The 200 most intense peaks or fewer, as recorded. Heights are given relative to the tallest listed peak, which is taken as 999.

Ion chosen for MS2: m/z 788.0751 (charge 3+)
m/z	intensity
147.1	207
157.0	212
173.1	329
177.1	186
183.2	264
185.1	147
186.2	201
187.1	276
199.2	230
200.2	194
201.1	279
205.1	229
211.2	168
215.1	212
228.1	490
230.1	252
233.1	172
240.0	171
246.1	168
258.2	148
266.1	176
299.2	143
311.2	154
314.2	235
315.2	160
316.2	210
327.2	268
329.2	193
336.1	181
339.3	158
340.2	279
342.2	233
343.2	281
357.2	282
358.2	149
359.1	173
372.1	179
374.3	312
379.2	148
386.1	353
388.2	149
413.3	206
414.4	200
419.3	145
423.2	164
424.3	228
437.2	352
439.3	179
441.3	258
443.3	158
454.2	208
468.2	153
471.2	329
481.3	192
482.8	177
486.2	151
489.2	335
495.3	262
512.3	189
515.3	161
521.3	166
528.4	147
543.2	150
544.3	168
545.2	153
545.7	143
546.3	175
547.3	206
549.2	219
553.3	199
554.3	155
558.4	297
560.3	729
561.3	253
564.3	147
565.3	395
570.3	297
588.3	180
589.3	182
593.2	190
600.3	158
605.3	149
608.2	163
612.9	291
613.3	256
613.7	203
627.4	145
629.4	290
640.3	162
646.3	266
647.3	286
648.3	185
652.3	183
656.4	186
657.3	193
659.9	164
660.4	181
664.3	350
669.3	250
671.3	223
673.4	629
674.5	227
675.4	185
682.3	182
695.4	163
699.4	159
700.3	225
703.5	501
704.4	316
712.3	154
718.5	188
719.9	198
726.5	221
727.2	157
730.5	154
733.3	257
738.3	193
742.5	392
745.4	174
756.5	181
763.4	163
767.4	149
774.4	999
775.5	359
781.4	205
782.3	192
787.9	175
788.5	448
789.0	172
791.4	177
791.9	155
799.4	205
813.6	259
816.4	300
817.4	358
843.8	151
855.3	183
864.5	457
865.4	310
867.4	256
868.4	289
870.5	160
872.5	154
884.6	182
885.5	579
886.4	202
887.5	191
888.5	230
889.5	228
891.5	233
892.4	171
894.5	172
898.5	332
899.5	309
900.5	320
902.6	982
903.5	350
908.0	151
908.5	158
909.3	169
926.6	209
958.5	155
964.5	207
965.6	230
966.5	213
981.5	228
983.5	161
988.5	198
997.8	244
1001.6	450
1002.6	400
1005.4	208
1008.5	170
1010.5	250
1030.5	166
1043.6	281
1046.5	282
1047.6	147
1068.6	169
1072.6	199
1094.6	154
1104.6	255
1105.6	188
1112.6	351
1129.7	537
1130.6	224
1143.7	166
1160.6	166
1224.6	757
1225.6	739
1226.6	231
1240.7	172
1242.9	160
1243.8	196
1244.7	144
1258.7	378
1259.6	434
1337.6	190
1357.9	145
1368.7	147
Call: GFMTQVVQNVEQVQTLADNLK (99%)
Modified residues: none
Theoretical neutral mass: 2361.1998 Da
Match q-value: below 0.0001
From protein: 5 10-methylenetetrahydrofolate reductase-like protein (Nmar_1266, A9A1I3)
Precursor neutral mass: 2361.203 Da
Order not fixed by the main ion series: G1-F2, N9-V10, N19-L20
Annotation:
147.1 → y1
374.3 → y3
489.2 → y4
560.3 → y5
673.4 → y6
774.4 → y7
902.6 → y8
1001.6 → y9
1129.7 → y10
1258.7 → y11
205.1 → b2
336.1 → b3
437.2 → b4
565.3 → b5
664.3 → b6
763.4 → b7
891.5 → b8
1104.6 → b10
357.2 → y3-NH3
656.4 → y6-NH3
187.1 → b2-H2O
547.3 → b5-H2O
646.3 → b6-H2O
647.3 → b6-NH3
988.5 → b9-NH3
177.1 → a2
561.3 → y5 isotope
674.5 → y6 isotope
775.5 → y7 isotope
892.4 → b8 isotope
903.5 → y8 isotope
1105.6 → b10 isotope
1130.6 → y10 isotope

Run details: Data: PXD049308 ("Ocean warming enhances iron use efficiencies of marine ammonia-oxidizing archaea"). Taxonomy: Nitrosopumilus maritimus SCM1. The study asks how growth temperature and iron availability interact to shape iron requirements and iron use efficiency in the marine ammonia-oxidizing archaeon Nitrosopumilus maritimus SCM1. Cultures were grown at 23, 27 and 32 °C under low-iron (250 nM) and high-iron (1.25 µM) conditions, and whole-cell proteomes were compared. Sample details: strain: SCM1; material: whole cells; medium: trace metal clean medium with 1 mM ammonia. Enzyme: trypsin. Spectra from Orbitrap Fusion. Fragment tolerance: 0.5 m/z.